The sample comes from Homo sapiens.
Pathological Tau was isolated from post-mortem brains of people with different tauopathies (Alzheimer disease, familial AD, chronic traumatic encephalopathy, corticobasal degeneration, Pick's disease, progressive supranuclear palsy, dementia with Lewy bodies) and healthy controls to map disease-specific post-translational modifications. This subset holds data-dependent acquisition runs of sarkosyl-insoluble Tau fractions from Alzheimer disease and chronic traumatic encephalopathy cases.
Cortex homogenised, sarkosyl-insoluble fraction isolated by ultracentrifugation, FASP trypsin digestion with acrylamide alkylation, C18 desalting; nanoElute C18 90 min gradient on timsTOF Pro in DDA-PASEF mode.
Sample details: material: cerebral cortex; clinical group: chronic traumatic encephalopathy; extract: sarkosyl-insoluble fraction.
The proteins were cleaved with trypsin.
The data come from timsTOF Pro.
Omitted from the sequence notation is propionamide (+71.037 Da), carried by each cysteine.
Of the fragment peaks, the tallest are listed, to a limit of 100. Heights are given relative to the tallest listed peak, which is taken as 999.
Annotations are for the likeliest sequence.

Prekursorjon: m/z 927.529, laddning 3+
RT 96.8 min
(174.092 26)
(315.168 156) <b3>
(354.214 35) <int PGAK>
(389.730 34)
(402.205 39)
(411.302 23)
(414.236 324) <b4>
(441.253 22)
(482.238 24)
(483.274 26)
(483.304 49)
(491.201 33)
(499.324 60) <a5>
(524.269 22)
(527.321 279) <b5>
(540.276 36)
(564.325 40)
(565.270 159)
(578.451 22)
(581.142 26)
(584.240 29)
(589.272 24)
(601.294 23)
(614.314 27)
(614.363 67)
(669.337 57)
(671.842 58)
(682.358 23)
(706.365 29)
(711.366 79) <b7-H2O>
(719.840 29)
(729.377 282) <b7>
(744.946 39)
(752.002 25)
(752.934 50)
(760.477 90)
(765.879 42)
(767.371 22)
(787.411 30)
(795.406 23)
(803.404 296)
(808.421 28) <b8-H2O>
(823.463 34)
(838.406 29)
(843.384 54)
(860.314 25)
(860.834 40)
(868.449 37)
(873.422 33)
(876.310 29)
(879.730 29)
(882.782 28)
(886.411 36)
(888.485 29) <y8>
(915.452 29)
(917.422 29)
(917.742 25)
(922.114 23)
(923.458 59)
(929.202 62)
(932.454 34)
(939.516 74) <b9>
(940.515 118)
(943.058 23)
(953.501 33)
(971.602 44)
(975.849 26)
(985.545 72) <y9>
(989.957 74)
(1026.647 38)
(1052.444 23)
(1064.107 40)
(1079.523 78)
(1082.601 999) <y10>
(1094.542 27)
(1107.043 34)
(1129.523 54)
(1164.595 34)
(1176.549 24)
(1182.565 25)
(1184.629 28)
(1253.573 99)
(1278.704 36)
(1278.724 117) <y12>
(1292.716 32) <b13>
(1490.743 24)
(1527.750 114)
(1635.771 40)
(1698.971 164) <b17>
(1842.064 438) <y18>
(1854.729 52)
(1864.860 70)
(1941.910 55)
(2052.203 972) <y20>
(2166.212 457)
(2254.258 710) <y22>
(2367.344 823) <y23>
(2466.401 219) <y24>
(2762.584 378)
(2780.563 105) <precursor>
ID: SNLVISDPIPGAKPLPVPPELAPFVGR
Assignment confidence: 90%
Explained intensity: 59% | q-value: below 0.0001 | Observed mass: 2779.565 Da | Order not fixed by the main ion series: S1-L3, S6-D7, P8-I9, P10-K13, P14-L15, P16-V17, E20-R27